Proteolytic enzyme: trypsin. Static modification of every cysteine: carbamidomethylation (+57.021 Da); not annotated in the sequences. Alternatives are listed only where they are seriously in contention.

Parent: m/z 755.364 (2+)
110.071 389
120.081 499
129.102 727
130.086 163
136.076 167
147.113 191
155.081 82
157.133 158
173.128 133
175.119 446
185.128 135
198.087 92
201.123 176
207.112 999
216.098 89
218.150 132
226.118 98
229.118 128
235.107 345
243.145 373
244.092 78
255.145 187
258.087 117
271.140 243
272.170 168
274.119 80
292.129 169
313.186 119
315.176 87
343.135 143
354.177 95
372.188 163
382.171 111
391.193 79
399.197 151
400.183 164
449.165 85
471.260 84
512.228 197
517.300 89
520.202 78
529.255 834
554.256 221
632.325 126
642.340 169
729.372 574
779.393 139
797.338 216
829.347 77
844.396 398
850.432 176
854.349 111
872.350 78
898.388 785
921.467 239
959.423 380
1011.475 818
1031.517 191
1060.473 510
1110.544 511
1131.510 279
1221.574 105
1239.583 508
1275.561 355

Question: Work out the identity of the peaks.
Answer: y8 at 1011.475, y7 at 898.388, y9 at 1110.544, y10 at 1239.583, y1 at 175.119, a4 at 243.145, b4 at 271.140, y4 at 554.256, y6 at 797.338, imm Y at 136.076, b5 at 400.183, a5 at 372.188, b5-18 at 382.171, y10-18 at 1221.574, y3 at 391.193

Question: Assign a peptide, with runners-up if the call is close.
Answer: GGGVEVITNEYSER (near certain)

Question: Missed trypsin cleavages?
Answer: No missed cleavages.

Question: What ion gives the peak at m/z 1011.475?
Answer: m/z 1011.475 = y8; the last 8 residues (ITNEYSER), charge 1+.